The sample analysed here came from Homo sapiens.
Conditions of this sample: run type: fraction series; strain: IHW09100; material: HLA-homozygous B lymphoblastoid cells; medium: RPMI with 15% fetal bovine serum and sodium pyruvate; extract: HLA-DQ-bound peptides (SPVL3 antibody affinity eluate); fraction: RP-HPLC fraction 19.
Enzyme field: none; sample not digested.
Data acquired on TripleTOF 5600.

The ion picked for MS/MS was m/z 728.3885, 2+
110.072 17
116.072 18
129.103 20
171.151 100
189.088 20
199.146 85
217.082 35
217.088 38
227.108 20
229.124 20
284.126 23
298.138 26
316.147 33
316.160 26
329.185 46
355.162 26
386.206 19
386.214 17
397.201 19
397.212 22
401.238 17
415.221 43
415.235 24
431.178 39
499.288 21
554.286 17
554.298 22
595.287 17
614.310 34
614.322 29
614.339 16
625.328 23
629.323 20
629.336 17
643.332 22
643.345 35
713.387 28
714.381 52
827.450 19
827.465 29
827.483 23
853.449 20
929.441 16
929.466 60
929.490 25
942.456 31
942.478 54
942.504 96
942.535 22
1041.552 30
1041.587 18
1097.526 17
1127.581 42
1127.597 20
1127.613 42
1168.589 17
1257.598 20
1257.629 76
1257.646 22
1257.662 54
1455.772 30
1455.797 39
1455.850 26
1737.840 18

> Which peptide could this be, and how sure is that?
VVSEVDIAKADPAAA
How sure: 99%

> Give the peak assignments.
171.151 a2, 199.146 b2, 284.126 internal-ADP, 298.138 internal-VSE-H2O, 316.147 internal-VSE, 329.185 y4, 355.162 internal-ADPA, 386.206 internal-AKAD, 397.212 b4-H2O, 415.221 b4, 431.178 internal-SEVD, 625.328 y7-H2O, 629.323 b6, 643.345 y7, 714.381 y8, 827.465 y9, 942.478 y10, 1041.552 y11, 1127.597 b11, 1257.629 y13, 1455.772 precursor

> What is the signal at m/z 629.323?
The ion b6 gives the peak at m/z 629.323; it corresponds to the first 6 residues (VVSEVD), charge 1+.

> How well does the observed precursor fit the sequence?
Theoretical m/z = 728.3881, thus error = +0.5 ppm.

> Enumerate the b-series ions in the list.
b2, b4, b6 and b11.

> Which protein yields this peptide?
Interferon-induced GTP-binding protein Mx1 (MX1, P20591), residues 2 to 16.